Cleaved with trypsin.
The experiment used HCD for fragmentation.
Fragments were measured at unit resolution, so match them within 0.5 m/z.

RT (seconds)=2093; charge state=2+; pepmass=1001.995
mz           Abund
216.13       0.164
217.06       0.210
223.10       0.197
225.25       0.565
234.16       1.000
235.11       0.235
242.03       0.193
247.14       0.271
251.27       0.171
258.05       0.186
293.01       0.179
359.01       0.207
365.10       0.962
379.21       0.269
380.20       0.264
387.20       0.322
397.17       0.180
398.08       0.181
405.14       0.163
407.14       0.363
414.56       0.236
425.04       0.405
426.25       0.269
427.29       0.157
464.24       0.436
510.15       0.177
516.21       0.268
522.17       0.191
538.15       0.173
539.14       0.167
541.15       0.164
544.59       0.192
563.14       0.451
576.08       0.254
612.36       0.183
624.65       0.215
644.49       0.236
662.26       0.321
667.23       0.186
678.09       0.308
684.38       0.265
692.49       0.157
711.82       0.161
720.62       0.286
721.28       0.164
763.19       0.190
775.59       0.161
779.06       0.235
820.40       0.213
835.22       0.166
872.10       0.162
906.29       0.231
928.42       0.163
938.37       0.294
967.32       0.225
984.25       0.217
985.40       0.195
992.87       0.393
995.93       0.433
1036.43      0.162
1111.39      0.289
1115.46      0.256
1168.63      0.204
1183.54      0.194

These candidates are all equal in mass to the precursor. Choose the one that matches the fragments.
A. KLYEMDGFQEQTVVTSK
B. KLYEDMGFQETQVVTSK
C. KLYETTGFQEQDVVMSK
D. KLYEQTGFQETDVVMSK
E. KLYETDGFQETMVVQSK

Answer: D
Series b and y, matched ions: 8 for A, 9 for B, 11 for C, 17 for D and 5 for E.

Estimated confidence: 0.99
Marked peaks:
mz,ion
216.13,y2-H2O
217.06,y2-NH3
234.16,y2
242.03,b2
365.10,y3
387.20,b3-H2O
405.14,b3
464.24,y4
516.21,b4-H2O
563.14,y5
662.26,b5
678.09,y6
763.19,b6
820.40,b7
967.32,b8
992.87,p-H2O^2+
1036.43,y9
1183.54,y10